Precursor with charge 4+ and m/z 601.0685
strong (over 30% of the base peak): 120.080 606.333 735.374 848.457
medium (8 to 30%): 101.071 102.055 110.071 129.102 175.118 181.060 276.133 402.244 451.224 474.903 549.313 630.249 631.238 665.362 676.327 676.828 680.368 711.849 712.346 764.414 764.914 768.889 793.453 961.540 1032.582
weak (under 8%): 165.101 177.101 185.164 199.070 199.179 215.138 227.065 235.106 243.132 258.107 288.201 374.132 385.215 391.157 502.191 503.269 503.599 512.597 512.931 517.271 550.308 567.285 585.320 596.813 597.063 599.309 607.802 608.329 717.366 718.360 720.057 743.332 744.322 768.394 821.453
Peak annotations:
y1 175.118
y2 288.201
y3 402.244
y4 549.313
y5 606.333
y6 735.374
y7 848.457
y8 961.540
y9 1032.582
y10^2 585.320
y13^2 764.414
y18^3 720.057
b3 391.157
b15^3 599.309
y3-NH3 385.215
y6-H2O 717.366
b2-NH3 227.065
b3-NH3 374.132
b4-NH3 502.191
b5-H2O 630.249
b5-NH3 631.238
b6-H2O 743.332
b6-NH3 744.322
b10-H2O^2 607.802
b11-H2O^2 676.327
b11-NH3^2 676.828
b12-H2O^2 711.849
b12-NH3^2 712.346
b13-H2O^2 768.394
b13-NH3^2 768.889
a1 101.071
parent-NH3^4 596.813
internal EL-CO 215.138
internal EL 243.132
internal QE 258.107
internal FQ 276.133
internal EHAL 451.224
immonium E 102.055
immonium H 110.071
immonium F 120.080
parent-NH3^4 iso1 597.063
y13^2 iso1 764.914
Proposed peptide: QDFQELIKTEHALLEGFNIR
Reliability: high
PTMs: none | Elemental formula: C108H169N29O33 | Calculated mass: 2400.2438 Da | Precursor error: +0.5 ppm | Share of listed intensity explained: 81% | Cleavages seen: 13 of 19 | Protein match: Vacuolar protein sorting-associated protein 33B (VPS33B, Q9H267) | Species: Homo sapiens

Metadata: The sample was prepared from Homo sapiens. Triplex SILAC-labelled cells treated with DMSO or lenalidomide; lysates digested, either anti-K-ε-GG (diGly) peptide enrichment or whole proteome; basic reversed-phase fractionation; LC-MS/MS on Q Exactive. Recorded for this sample: extract: whole proteome; method: triplex SILAC (light/medium/heavy), basic reversed-phase fractionation, Q Exactive; silac mix: light lenalidomide 1 uM, medium lenalidomide 10 uM, heavy DMSO; fraction: 18. The peptides result from digestion with trypsin. Ion dissociation was performed by HCD.